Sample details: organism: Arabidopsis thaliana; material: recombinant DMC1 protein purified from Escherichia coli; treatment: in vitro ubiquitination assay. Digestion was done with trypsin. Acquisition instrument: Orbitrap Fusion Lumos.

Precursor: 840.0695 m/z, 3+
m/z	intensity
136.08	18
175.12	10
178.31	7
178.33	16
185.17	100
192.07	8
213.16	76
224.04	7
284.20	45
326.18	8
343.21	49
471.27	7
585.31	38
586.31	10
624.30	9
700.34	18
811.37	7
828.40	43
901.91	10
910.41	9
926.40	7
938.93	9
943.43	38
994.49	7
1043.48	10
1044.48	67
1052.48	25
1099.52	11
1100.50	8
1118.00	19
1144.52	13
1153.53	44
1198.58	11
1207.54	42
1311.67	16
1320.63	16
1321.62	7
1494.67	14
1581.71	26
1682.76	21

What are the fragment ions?
185.17  a2
213.16  b2
1044.48  y9
343.21  y3
284.20  b3
1153.53  y21(2+)
828.40  y7
1207.54  y10
943.43  y8
585.31  y5
1581.71  y13
1052.48  y19(2+)
1682.76  y14
1118.00  y20(2+)
136.08  immonium Y
700.34  y6
1320.63  y11
1311.67  b13
1494.67  y12
1144.52  y21-18(2+)
1198.58  b12
1043.48  y19-18(2+)
175.12  y1
910.41  y15(2+)
938.93  y16(2+)
326.18  y3-17
926.40  y8-17
811.37  y7-17
471.27  y4

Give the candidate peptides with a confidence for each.
LVAMGGIGHTSC(pam)LYTDQDNQPAR (prob. 0.99)

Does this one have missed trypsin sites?
There are none.